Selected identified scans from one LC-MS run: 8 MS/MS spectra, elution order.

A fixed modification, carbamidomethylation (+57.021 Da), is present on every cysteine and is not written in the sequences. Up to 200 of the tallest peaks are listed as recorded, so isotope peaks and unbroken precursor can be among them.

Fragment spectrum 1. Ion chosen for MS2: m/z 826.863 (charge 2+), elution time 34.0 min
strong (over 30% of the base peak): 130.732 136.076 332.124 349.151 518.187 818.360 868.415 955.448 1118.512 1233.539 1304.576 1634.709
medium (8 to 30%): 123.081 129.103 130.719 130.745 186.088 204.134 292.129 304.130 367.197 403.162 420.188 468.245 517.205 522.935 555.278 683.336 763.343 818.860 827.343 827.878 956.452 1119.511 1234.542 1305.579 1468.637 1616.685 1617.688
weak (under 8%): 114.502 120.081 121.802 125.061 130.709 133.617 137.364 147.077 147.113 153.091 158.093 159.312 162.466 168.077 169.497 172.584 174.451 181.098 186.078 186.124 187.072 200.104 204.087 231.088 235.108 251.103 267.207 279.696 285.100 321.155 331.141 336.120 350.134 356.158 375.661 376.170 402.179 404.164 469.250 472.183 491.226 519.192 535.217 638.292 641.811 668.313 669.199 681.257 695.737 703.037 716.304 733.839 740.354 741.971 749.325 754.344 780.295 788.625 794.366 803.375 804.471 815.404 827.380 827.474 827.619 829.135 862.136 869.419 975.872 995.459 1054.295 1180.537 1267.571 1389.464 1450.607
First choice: QGYADYSGQQSTYGK - 0.99
Mods: none; Cleavages seen: 12 of 14
Matched peaks:
955.448	y9
1118.512	y10
136.076	Imm-Y
1233.539	y11
868.415	y8
518.187	b5-NH3
1304.576	y12
332.124	b3-NH3
349.151	b3
555.278	y5
204.134	y2
367.197	y3
186.088	b2
1305.579	y12 M+1
517.205	b5-H2O
129.103	y1-H2O
420.188	b4
956.452	y9 M+1
468.245	y4
403.162	b4-NH3
1119.511	y10 M+1
292.129	int(GYA)
1234.542	y11 M+1
683.336	y6
869.419	y8 M+1
186.124	y2-H2O
147.113	y1
681.257	b6-NH3
251.103	int(YS)
168.077	b2-H2O
350.134	int(YAD)
402.179	b4-H2O
794.366	y7-NH3
1450.607	y13-NH3
535.217	b5
331.141	b3-H2O
235.108	int(YA)
404.164	b4-NH3 M+1
158.093	a2
321.155	a3
187.072	int(AD)
519.192	b5-NH3 M+1
469.250	y4 M+1

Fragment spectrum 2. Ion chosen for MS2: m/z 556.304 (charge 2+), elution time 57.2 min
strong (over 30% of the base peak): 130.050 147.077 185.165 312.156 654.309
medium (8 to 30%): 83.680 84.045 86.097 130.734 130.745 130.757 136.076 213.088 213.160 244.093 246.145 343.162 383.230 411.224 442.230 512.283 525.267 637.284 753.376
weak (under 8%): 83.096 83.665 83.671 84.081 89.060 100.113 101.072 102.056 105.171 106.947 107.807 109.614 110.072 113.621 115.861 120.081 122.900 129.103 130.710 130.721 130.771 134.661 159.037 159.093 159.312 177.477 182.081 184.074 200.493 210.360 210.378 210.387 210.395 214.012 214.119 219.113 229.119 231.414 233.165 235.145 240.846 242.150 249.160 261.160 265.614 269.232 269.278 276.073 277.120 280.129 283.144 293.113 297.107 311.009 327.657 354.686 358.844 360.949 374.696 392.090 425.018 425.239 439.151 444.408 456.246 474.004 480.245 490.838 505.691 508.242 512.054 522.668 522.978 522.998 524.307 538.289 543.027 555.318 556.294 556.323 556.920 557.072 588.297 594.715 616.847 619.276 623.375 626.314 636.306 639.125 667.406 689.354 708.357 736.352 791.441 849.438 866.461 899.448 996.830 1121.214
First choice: LVPDVVNEVQ - 0.99
Mods: none; Cleavages seen: 6 of 9
Matched peaks:
147.077	y1
130.050	y1-NH3
654.309	int(PDVVNE)
185.165	a2
312.156	int(VPD)
86.097	Imm-L/I
343.162	int(VNE)
411.224	int(VPDV)
246.145	y2
213.160	b2
84.045	Imm-E-H2O
525.267	int(PDVVN)
442.230	int(VVNE)
899.448	y8
866.461	b8
524.307	b5
102.056	Imm-E
101.072	Imm-Q
425.239	b4
623.375	b6
849.438	b8-NH3
229.119	y2-NH3
588.297	y5

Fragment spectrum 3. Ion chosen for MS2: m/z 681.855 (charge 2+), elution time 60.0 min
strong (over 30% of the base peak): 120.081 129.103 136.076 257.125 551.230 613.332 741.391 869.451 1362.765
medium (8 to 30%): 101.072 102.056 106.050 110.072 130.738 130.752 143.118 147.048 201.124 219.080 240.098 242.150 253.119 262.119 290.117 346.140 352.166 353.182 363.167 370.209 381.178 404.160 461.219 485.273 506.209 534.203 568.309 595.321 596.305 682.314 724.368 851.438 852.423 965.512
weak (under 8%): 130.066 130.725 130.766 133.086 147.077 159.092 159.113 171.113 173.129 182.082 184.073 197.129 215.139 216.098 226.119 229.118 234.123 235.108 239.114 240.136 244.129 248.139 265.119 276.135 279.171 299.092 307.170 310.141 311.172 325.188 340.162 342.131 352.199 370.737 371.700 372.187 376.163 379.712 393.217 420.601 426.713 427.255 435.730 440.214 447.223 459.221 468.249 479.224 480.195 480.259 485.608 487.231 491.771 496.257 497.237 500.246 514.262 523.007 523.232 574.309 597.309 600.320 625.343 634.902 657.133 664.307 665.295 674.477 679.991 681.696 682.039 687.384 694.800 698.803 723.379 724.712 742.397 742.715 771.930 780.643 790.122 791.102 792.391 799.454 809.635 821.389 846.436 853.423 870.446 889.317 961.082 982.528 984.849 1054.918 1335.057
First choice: QQISGVQQIQFS - 0.99
Mods: none; Cleavages seen: 9 of 11
Matched peaks:
120.081	Imm-F
869.451	b8
741.391	b7
613.332	b6
257.125	b2
253.119	y2
852.423	b8-NH3
101.072	a1
851.438	b8-H2O
363.167	y3-H2O
353.182	b3-NH3
240.098	b2-NH3
596.305	b6-NH3
370.209	b3
106.050	y1
724.368	b7-NH3
595.321	b6-H2O
381.178	y3
965.512	b9-NH3
723.379	b7-H2O
352.199	b3-H2O
239.114	b2-H2O
982.528	b9
514.262	b5
235.108	y2-H2O
226.119	int(SGV-H2O)
372.187	int(SGVQ)
440.214	b4-NH3
853.423	b8-NH3 M+1
497.237	b5-NH3
244.129	int(SGV)
496.257	b5-H2O
742.397	b7 M+1
597.309	b6-NH3 M+1

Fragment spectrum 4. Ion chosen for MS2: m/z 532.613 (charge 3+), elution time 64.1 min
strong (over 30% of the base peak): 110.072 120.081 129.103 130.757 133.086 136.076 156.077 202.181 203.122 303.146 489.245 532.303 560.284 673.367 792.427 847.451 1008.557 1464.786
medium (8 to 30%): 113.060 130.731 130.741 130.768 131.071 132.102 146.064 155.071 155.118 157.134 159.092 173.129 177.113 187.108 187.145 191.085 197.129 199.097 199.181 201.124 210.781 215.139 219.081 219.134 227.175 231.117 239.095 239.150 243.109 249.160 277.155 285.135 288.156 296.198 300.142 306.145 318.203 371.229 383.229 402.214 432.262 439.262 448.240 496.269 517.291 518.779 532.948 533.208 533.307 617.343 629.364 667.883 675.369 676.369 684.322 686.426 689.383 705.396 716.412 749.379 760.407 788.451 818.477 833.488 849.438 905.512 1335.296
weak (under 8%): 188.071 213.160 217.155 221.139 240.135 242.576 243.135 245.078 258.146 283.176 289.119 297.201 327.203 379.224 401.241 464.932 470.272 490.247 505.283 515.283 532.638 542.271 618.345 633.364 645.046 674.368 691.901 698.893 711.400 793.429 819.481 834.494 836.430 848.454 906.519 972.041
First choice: MSGKKDLYLASVFH - 0.99
Mods: none; Cleavages seen: 9 of 13
Matched peaks:
156.077	y1
560.284	y5
136.076	Imm-Y
120.081	Imm-F
303.146	y2
1464.786	y13
489.245	y4
110.072	Imm-H
673.367	y6
191.085	a2
219.081	b2
285.135	y2-H2O
689.383	y12²⁺
402.214	y3
760.407	b7
518.779	b9²⁺
371.229	int(LASV)
240.135	int(ASV-H2O)
542.271	y5-H2O
836.430	y7
258.146	int(ASV)
674.368	y6 M+1
490.247	y4 M+1

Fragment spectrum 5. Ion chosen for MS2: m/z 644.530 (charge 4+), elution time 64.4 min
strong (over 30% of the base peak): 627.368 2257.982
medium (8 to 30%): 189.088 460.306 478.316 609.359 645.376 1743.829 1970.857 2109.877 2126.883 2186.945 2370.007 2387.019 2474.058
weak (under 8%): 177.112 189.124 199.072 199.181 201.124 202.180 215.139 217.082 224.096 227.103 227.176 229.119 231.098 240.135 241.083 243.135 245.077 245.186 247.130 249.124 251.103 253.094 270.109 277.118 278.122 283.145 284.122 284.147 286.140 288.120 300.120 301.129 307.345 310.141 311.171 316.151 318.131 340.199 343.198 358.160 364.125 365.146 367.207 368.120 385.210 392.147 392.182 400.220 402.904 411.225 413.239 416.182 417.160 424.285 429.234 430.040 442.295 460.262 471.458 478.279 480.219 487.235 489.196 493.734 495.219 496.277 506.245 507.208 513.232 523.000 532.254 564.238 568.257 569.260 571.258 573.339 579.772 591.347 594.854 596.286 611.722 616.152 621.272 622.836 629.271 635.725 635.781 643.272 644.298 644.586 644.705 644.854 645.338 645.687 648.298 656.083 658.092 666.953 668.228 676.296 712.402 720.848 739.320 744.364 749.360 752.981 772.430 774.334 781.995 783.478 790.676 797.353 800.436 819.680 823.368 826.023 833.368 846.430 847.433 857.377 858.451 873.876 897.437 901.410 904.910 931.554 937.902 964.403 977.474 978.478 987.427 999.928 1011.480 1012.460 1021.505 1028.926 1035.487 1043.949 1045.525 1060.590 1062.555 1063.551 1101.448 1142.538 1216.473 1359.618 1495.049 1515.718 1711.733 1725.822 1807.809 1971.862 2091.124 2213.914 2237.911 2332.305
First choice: TSEATDYGRQLHDDYFYHDEL - 0.99
Mods: none; Cleavages seen: 11 of 20
Matched peaks:
2257.982	y18
2474.058	y20
2186.945	y17
2387.019	y19
2370.007	y19-NH3
189.088	b2
1970.857	y15
1971.862	y15 M+1
513.232	y4
1216.473	y9
1359.618	b12
1807.809	y14
243.135	y2-H2O
823.368	y6
288.120	int(SEA)
300.120	b3-H2O
1101.448	y8
676.296	y5
964.403	b9-NH3
270.109	int(SEA-H2O)
318.131	b3
358.160	y3-H2O
495.219	y4-H2O
368.120	int(HDD)
417.160	int(EATD)

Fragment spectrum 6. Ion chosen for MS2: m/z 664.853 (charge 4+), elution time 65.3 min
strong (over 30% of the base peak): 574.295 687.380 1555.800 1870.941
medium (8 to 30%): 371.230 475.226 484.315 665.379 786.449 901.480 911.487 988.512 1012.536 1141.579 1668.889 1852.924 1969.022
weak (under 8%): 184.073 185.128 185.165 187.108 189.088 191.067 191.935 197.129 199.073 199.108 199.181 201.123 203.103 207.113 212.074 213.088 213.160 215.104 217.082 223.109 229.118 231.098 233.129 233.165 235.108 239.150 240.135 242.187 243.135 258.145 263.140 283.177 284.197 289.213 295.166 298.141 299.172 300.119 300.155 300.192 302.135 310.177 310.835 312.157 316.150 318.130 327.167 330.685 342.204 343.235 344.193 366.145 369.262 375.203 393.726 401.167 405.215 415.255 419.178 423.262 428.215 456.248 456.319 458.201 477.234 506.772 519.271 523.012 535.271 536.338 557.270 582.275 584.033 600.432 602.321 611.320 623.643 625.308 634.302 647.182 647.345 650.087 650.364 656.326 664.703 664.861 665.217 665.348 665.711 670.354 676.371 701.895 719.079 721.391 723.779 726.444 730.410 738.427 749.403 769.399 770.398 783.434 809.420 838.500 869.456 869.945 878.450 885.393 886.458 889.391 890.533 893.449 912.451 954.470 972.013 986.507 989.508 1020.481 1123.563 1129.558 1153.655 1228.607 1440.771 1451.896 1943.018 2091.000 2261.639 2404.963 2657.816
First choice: LANEKNLKLEGTEDLSDVLVRQGD - 0.99
Mods: none; Cleavages seen: 15 of 23
Matched peaks:
1870.941	b17
1555.800	b14
687.380	y6
574.295	y5
1969.022	y18-H2O
475.226	y4
371.230	int(KLE)
1852.924	b17-H2O
988.512	y9
786.449	y7
1668.889	b15
484.315	int(LKLE)
901.480	y8
1153.655	b10
1440.771	b13
201.123	int(LS)
783.434	b7
670.354	b6
185.165	int(VL-CO)
769.399	b14-H2O²⁺
231.098	int(TE)
458.201	y4-NH3
187.108	int(DV-CO)
243.135	int(LE)
519.271	b14³⁺
213.160	int(VL)
869.945	b16-NH3²⁺
428.215	b4
344.193	y6²⁺
258.145	int(EK)
191.067	y2
869.456	b16-H2O²⁺
369.262	int(LVR)
316.150	int(DLS)
299.172	b3
327.167	b6-NH3²⁺
185.128	b2
302.135	int(SDV)
557.270	y5-NH3
215.104	int(DV)
203.103	int(TE-CO)
242.187	int(LK)
229.118	int(DL)
298.141	int(DLS-H2O)
240.135	int(EK-H2O)
300.155	int(LEG)
393.726	y7²⁺
213.088	int(TE-H2O)
989.508	y9 M+1

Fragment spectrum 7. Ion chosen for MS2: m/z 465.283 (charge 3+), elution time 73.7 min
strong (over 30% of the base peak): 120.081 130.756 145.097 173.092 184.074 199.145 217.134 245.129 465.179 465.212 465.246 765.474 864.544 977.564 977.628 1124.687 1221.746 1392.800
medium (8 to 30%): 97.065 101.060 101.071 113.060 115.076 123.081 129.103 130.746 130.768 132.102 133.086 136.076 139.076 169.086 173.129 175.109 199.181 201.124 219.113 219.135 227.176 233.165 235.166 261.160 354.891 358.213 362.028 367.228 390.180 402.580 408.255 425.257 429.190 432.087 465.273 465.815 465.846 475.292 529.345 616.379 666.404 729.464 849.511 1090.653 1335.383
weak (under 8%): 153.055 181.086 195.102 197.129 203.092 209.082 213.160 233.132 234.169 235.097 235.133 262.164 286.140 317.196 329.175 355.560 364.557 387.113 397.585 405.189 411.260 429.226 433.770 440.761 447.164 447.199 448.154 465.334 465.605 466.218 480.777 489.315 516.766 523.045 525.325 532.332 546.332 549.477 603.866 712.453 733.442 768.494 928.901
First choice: ATPFLVVRHQLL - 0.99
Mods: none; Cleavages seen: 7 of 11
Matched peaks:
1221.746	y10
977.628	y8
145.097	a2
173.092	b2
1124.687	y9
864.544	y7
765.474	y6
120.081	Imm-F
132.102	y1
358.213	int(PFL)
101.071	Imm-Q
666.404	y5
227.176	y2-H2O
489.315	y8²⁺
712.453	int(PFLVVR)
433.770	b8-H2O²⁺

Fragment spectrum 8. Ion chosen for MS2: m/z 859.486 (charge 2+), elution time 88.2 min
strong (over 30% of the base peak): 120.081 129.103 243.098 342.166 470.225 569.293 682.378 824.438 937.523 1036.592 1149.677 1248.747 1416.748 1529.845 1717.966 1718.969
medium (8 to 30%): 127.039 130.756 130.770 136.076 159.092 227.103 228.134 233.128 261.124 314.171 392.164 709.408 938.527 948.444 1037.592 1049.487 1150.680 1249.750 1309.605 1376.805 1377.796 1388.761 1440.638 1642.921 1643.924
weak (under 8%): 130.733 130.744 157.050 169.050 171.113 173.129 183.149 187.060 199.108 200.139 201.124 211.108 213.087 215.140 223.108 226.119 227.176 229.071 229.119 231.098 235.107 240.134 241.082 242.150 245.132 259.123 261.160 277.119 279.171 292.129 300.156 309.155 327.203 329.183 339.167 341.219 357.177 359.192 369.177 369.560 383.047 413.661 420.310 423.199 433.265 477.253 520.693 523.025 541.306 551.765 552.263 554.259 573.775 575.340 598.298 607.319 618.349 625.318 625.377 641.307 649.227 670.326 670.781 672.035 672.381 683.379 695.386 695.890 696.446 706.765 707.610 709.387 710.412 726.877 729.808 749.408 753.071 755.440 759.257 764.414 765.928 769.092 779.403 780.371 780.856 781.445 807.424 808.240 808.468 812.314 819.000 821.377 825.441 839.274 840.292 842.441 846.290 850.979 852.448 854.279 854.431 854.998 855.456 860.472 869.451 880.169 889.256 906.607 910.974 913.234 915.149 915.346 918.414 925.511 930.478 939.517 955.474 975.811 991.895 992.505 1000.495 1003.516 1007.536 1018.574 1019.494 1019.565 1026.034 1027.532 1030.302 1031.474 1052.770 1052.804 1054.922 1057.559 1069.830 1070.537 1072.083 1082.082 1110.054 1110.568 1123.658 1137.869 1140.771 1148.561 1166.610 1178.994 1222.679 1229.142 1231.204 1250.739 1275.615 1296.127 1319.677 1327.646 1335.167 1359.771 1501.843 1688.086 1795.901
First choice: (ac)-AEVQVLVLDGRGHLLG - 0.99
Mods: acetylation on the N-terminus; Cleavages seen: 12 of 15
Matched peaks:
1149.677	y11
569.293	b5
1036.592	y10
342.166	b3
937.523	y9
1717.966	precursor
1416.748	b13
1718.969	precursor M+1
470.225	b4
1529.845	b14
243.098	b2
824.438	y8
1248.747	y12
682.378	b6
1150.680	y11 M+1
709.408	y7
228.134	int(VQ)
1388.761	a13
314.171	a3
1643.924	b15 M+1
938.527	y9 M+1
1376.805	y13
1642.921	b15
1249.750	y12 M+1
1037.592	y10 M+1
201.124	int(EV-CO)
229.119	int(EV)
341.219	int(QVL)
1018.574	y10-H2O
171.113	y2-H2O
710.412	y7 M+1
781.445	b7
200.139	int(VQ-CO)
1019.565	y10-NH3
552.263	b5-NH3
683.379	b6 M+1
1501.843	a14
327.203	int(VQV)
211.108	int(EV-H2O)
1222.679	b11
1359.771	y13-NH3
825.441	y8 M+1
227.176	int(LL)
575.340	y11²⁺
764.414	b7-NH3
339.167	int(EVQ-H2O)
357.177	int(EVQ)

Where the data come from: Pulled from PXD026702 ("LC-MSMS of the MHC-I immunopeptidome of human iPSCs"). This one is from Homo sapiens. Cell pellets lysed in detergent buffer, MHC-I complexes immunoprecipitated with W6/32 beads, acid-eluted, peptides desalted on C18 stage tips; nanoLC C18 (56 or 106 min gradient) on Q Exactive HF, positive mode, top-20 DDA. Sample conditions: strain: Fibro-iPSC; material: cells; treatment: untreated; extract: MHC class I immunoprecipitation (W6/32). Enzyme: none (no digestion step). Instrument: Q Exactive HF.